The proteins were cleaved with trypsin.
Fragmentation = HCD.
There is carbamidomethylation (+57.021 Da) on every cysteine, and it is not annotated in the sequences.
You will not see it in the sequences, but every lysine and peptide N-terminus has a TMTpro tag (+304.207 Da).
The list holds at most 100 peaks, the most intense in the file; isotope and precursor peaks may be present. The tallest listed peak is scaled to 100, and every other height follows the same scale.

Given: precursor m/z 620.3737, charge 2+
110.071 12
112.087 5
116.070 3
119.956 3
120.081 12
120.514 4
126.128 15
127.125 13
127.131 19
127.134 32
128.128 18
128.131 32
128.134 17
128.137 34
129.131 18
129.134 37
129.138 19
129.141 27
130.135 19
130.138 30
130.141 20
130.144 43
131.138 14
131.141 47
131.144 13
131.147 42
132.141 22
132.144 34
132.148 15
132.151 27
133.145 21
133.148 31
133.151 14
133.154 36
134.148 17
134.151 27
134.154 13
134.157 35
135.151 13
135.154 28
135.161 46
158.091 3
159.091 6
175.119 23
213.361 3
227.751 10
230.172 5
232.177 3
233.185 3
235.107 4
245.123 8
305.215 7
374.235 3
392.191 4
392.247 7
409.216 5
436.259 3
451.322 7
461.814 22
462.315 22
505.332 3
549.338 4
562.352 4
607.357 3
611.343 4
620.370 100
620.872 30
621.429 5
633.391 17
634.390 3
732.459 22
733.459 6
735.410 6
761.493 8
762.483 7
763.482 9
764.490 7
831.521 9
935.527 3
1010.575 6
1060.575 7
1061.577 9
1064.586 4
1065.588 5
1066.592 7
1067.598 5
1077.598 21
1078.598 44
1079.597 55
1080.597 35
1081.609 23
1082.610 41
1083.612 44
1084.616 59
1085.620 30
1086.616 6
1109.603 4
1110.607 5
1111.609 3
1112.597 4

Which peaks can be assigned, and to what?
175.119 y1 +R, 409.216 y3 +FS, 607.357 y5 +VV, 735.410 y7 +GA, 392.247 b1 +S, 505.332 b2 +L, 562.352 b3 +G, 633.391 b4 +A, 732.459 b5 +V, 831.521 b6 +V, 158.091 y1-NH3, 245.123 y2-NH3, 392.191 y3-NH3, 620.370 parent²⁺, 112.087 R-NH3 immonium, 120.081 F immonium, 305.215 cleaved tag, 126.128 reporter, 127.125 reporter, 127.131 reporter, 127.134 reporter, 128.128 reporter, 128.131 reporter, 128.134 reporter, 128.137 reporter, 129.131 reporter, 129.134 reporter, 129.138 reporter, 129.141 reporter, 130.135 reporter, 130.138 reporter, 130.141 reporter, 130.144 reporter, 131.138 reporter, 131.141 reporter, 131.144 reporter, 131.147 reporter, 132.141 reporter, 132.144 reporter, 132.148 reporter, 132.151 reporter, 133.145 reporter, 133.148 reporter, 133.151 reporter, 133.154 reporter, 134.148 reporter, 134.151 reporter, 134.154 reporter, 134.157 reporter, 135.151 reporter, 135.154 reporter, 135.161 reporter, 620.872 parent²⁺ isotope, 634.390 b4 isotope, 733.459 b5 isotope

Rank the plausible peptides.
SLGAVVFSR (0.99)

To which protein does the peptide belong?
Protein Mis18-beta (OIP5, O43482), residues 100 to 108.